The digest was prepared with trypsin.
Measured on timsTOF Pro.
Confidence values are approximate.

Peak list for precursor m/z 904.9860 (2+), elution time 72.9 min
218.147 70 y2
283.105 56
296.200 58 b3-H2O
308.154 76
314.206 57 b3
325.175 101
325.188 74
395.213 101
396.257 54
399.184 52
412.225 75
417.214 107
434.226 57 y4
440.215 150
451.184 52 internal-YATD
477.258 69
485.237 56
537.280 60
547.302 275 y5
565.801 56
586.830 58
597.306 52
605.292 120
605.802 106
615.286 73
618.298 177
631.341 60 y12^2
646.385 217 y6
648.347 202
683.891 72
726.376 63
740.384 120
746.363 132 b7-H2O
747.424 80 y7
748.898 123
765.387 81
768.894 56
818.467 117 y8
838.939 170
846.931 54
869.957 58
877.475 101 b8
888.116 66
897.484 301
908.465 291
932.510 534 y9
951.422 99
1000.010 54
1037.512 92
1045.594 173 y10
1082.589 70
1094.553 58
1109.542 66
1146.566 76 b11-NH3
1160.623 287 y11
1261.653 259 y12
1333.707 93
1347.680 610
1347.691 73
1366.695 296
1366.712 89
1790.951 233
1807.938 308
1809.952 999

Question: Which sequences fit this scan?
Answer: {"SLIYATDINATVLDTAK": "confident"}

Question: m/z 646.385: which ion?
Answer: m/z 646.385 is labelled y6, which refers to the last 6 residues (VLDTAK), charge 1+.

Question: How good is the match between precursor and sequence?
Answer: A theoretical m/z of 904.9856 puts the error at +0.4 ppm.

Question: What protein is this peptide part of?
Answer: MCP methyltransferase, CheR-type (SAMN05444388_104232, A0A1M5MN66), residues 127 to 143.